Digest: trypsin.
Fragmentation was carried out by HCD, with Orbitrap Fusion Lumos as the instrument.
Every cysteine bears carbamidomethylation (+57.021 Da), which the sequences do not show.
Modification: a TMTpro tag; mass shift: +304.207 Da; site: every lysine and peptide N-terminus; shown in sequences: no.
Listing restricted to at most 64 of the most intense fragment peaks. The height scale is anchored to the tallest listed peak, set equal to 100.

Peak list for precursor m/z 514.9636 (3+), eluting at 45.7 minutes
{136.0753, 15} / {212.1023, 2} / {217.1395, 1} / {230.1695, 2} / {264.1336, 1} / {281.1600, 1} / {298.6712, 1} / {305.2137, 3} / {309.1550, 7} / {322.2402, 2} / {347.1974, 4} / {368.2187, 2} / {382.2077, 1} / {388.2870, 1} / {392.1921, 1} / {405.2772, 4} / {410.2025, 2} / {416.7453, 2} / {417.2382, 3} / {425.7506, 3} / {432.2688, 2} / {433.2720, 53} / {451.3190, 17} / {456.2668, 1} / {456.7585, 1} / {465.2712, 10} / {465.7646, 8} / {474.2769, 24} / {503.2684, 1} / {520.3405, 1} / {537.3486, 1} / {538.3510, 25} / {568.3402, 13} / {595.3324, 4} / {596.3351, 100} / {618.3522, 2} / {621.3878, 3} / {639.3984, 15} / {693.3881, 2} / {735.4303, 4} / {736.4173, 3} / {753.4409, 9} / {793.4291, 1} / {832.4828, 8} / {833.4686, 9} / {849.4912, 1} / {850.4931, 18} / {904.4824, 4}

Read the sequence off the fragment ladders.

Neutral mass 1541.869 Da (precursor m/z 514.9636, 3+).

From a start of water plus a proton (19.018), the y ions read from the C-terminal end:
y1 451.3190: +432.3012 = K(+304.21)
y2 538.3510: +87.0320 = S
y3 639.3984: +101.0474 = T
y4 753.4409: +114.0425 = N
y5 850.4931: +97.0522 = P
Last y -> MH+ (whole peptide): 692.38 = a gap, not read here

b series, reading in from the N-terminus, initial value a proton (1.007):
b1 433.2720: +432.2647 = Q with the terminal +304.21
b2 596.3351: +163.0631 = Y
b3 693.3881: +97.0530 = P
b5 904.4824: +211.0943 = tentatively N + P, order unknown
Remaining mass between the last b ion and MH+ - H2O: 620.38 = a gap, not read here

The spectrum is assigned to QYPPNTSK, calculated mass 1541.870 Da.

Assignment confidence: high
What each peak is:
  451.32 y1
  538.35 y2
  639.40 y3
  753.44 y4
  850.49 y5
  425.75 y5++
  474.28 y6++
  433.27 b1
  596.34 b2
  693.39 b3
  904.48 b5
  520.34 y2-H2O
  621.39 y3-H2O
  735.43 y4-H2O
  736.42 y4-NH3
  368.22 y4-H2O++
  832.48 y5-H2O
  833.47 y5-NH3
  416.75 y5-H2O++
  417.24 y5-NH3++
  465.27 y6-H2O++
  465.76 y6-NH3++
  405.28 a1
  568.34 a2
  212.10 PN internal
  309.16 PPN internal
  410.20 PPNT internal
  136.08 immonium Y
  305.21 intact tag